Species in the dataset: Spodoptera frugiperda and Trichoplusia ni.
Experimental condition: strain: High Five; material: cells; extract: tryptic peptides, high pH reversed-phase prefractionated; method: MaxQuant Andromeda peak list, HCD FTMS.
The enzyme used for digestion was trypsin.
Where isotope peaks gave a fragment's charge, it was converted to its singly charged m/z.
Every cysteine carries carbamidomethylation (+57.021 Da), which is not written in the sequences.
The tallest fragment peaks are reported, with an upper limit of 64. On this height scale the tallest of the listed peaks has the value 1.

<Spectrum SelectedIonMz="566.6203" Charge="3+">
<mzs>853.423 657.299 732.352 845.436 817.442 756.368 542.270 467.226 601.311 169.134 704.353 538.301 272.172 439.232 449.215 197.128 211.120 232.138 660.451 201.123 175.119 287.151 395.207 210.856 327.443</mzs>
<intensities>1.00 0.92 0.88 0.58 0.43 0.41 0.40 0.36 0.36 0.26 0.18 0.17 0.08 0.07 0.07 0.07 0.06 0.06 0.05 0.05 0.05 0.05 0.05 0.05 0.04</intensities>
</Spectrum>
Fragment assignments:
175.119 → y1 +R
232.138 → y2 +G
395.207 → y3 +Y
542.270 → y4 +F
657.299 → y5 +N(deam)
756.368 → y6 +V
853.423 → y7 +P
601.311 → b5
732.352 → b6 +M
845.436 → b7 +L
211.120 → b2-NH3
704.353 → a6
817.442 → a7
169.134 → PV-CO internal
197.128 → PV internal
Candidate: ARPEFMLPVN(deam)FYGR
Assignment confidence: 0.99
Close rivals: none
PTMs: deamidation on N10
Chemical formula: C79H116N20O20S
Precursor error: -0.3 ppm
Explained intensity: 85%
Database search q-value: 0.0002
Neutral mass: 1696.839 Da
Residues whose order the peaks leave open: A1-F5